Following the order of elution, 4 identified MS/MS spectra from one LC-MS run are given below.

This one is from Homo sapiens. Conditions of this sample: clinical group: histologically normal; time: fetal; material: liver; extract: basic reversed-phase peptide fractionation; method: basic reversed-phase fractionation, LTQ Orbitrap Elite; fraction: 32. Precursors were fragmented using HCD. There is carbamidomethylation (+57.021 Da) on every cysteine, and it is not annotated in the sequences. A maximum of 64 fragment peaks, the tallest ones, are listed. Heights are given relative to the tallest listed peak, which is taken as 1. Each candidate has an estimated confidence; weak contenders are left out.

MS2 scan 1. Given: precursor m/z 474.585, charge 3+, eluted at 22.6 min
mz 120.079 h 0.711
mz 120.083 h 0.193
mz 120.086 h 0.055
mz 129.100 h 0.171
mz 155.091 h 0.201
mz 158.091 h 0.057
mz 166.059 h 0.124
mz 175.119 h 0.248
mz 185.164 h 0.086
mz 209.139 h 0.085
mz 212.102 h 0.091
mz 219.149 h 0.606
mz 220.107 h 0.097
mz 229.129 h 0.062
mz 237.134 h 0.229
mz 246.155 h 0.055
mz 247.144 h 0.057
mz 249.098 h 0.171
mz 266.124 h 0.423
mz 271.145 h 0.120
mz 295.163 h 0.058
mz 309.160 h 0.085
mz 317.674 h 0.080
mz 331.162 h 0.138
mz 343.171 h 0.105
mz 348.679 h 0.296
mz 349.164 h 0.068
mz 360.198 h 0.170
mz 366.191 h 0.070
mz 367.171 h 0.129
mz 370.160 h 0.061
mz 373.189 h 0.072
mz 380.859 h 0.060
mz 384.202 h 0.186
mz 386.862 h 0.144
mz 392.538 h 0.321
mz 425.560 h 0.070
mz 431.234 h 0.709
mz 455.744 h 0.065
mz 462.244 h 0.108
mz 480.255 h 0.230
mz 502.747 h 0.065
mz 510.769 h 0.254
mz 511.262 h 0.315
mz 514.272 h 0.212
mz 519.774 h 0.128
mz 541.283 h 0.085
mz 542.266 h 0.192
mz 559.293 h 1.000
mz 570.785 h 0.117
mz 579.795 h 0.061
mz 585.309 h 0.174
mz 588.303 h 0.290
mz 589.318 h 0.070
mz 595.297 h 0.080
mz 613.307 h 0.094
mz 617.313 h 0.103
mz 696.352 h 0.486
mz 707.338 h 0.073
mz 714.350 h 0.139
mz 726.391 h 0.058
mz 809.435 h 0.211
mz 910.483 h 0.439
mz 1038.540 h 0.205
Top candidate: FVHQTLHQANAR
Assignment confidence: high
Mods: none
Bond coverage: 11 of 11
Interpreted peaks:
559.293,y_5
120.079,F immonium
431.234,y_4
219.149,a_2
696.352,y_6
910.483,y_8
266.124,internal HQ
392.538,y_10(3+)
511.262,y_9-NH3(2+)
348.679,y_6(2+)
588.303,y_10(2+)
510.769,y_9-H2O(2+)
175.119,y_1
480.255,internal HQTL
237.134,internal VH
809.435,y_7
1038.540,y_9
542.266,y_5-NH3
384.202,b_3
585.309,a_5
360.198,y_3
367.171,internal HQT
519.774,y_9(2+)
343.171,y_3-NH3
613.307,b_5
209.139,internal VH-CO
595.297,b_5-H2O
425.560,y_11(3+)
366.191,b_3-H2O
349.164,internal HQT-H2O
455.744,y_8(2+)
229.129,y_2-NH3
579.795,b_10-H2O(2+)
726.391,b_6
158.091,y_1-NH3
247.144,b_2
246.155,y_2

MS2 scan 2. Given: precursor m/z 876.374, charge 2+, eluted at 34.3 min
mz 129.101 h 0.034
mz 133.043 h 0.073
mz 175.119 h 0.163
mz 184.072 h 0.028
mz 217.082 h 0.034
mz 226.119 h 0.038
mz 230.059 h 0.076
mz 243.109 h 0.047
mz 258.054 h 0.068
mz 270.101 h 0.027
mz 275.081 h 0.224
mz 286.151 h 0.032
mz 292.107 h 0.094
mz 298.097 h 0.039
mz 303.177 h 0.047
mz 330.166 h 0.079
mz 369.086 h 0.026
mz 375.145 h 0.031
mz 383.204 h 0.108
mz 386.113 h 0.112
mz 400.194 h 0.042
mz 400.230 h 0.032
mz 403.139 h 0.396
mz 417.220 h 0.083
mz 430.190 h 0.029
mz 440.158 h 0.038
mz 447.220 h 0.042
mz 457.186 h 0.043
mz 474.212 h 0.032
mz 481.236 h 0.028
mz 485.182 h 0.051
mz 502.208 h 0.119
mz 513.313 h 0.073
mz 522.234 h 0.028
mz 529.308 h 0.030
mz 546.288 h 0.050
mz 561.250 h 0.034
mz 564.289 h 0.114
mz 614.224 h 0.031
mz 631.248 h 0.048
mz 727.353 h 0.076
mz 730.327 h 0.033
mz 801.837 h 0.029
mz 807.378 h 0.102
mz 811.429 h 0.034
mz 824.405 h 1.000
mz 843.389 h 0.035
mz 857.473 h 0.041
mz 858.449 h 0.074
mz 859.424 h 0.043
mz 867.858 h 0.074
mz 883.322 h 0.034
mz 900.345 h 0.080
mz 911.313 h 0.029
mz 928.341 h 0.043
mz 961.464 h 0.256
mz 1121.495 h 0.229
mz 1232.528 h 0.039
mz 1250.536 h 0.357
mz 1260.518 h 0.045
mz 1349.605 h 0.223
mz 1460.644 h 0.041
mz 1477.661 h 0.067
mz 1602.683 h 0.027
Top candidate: CNQVECHPYFNQR
Assignment confidence: high
Mods: only the fixed ones
Bond coverage: 11 of 12
Interpreted peaks:
824.405,y_6
403.139,b_3
1250.536,y_9
961.464,y_7
1121.495,y_8
275.081,b_2
1349.605,y_10
175.119,y_1
502.208,b_4
564.289,y_4
386.113,b_3-NH3
807.378,y_6-NH3
417.220,y_3
900.345,a_7
727.353,y_5
867.858,parent-NH3(2+)
133.043,a_1
258.054,b_2-NH3
1477.661,y_11
485.182,b_4-NH3
631.248,b_5
243.109,internal NQ
303.177,y_2
928.341,b_7
400.194,y_3-NH3
1460.644,y_11-NH3
1232.528,y_9-H2O
298.097,internal CH
561.250,y_8(2+)
730.327,y_11-H2O(2+)
474.212,a_4
286.151,y_2-NH3
375.145,a_3
614.224,b_5-NH3
911.313,b_7-NH3
522.234,internal PYFN
481.236,y_7(2+)
270.101,internal CH-CO

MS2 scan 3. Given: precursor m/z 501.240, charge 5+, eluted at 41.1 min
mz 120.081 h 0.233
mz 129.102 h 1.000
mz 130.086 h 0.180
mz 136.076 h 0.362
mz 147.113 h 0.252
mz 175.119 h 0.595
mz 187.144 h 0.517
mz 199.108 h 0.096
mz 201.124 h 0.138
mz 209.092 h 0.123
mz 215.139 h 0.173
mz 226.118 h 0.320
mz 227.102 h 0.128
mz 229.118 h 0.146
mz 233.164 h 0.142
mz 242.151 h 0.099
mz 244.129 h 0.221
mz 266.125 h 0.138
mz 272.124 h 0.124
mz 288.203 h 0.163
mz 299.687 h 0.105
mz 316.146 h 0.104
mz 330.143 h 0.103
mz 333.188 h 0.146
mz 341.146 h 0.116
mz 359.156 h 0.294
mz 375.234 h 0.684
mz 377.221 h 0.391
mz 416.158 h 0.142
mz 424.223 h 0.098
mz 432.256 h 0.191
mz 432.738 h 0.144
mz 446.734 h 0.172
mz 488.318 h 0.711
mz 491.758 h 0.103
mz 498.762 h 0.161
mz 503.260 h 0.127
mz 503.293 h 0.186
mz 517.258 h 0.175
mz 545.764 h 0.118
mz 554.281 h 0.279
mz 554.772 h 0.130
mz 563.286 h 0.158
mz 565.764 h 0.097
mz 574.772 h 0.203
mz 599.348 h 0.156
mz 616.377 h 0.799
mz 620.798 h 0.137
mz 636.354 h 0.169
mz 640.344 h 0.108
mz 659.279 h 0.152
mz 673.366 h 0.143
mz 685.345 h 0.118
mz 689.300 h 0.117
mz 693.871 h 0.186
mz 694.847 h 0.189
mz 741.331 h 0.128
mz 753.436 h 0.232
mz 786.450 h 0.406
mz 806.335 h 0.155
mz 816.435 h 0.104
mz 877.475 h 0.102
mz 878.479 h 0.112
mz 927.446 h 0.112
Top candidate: DKDYHFKVDNDENEHQLSLR
Assignment confidence: high
Mods: none
Bond coverage: 14 of 19
Interpreted peaks:
616.377,y_5
488.318,y_4
375.234,y_3
175.119,y_1
377.221,y_6(2+)
136.076,Y immonium
226.118,b_2-H2O
359.156,b_3
554.281,y_9-H2O(2+)
120.081,F immonium
753.436,y_6
244.129,b_2
574.772,b_9(2+)
517.258,b_8(2+)
288.203,y_2
498.762,y_8(2+)
563.286,y_9(2+)
599.348,y_5-NH3
659.279,b_5
432.738,y_7-H2O(2+)
416.158,internal DYH
266.125,internal HQ
201.124,internal LS
620.798,y_10(2+)
554.772,y_9-NH3(2+)
227.102,b_2-NH3
689.300,b_11(2+)
341.146,b_3-H2O
299.687,y_5-H2O(2+)
330.143,b_5(2+)
242.151,internal QL
565.764,b_9-H2O(2+)

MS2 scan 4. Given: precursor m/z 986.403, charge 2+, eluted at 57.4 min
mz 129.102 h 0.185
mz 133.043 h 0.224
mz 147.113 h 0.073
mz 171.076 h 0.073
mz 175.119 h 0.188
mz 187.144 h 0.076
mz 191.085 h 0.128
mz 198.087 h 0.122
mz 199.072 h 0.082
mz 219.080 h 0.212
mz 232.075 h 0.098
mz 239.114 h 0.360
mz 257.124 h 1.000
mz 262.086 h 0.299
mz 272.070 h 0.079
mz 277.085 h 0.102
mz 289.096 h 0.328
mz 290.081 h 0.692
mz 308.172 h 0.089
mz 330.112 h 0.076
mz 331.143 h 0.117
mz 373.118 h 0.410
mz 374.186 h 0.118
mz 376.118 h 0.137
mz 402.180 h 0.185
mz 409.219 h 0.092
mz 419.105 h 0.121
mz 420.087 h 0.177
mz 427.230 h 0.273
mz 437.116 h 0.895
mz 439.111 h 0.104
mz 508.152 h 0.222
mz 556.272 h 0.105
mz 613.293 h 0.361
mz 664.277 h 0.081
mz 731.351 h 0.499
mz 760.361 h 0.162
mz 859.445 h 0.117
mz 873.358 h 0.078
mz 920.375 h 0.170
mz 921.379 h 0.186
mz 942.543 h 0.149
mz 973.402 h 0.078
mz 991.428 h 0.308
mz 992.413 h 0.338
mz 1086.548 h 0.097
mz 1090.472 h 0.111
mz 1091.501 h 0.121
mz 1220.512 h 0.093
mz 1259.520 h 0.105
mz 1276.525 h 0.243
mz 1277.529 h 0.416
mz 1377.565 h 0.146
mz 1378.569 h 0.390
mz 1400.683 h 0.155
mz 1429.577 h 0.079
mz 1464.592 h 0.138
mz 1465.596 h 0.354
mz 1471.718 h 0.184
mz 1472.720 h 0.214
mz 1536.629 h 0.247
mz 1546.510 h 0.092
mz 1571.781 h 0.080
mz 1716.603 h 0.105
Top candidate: CEM[Oxidation]ASTGEVACFGEGIHT
Assignment confidence: high
Mods: oxidation on M3
Bond coverage: 9 of 17
Interpreted peaks:
257.124,y_2
437.116,b_3
290.081,b_2
373.118,b_3-CH4SO
613.293,y_6
239.114,y_2-H2O
991.428,y_9
262.086,a_2
427.230,y_4
133.043,a_1
508.152,b_4
219.080,internal M[Oxidation]A
760.361,y_7
191.085,internal M[Oxidation]A-CO
419.105,b_3-H2O
331.143,internal VAC
556.272,y_5
277.085,internal EM[Oxidation]
232.075,internal AC
409.219,y_4-H2O
308.172,internal GIH
272.070,b_2-H2O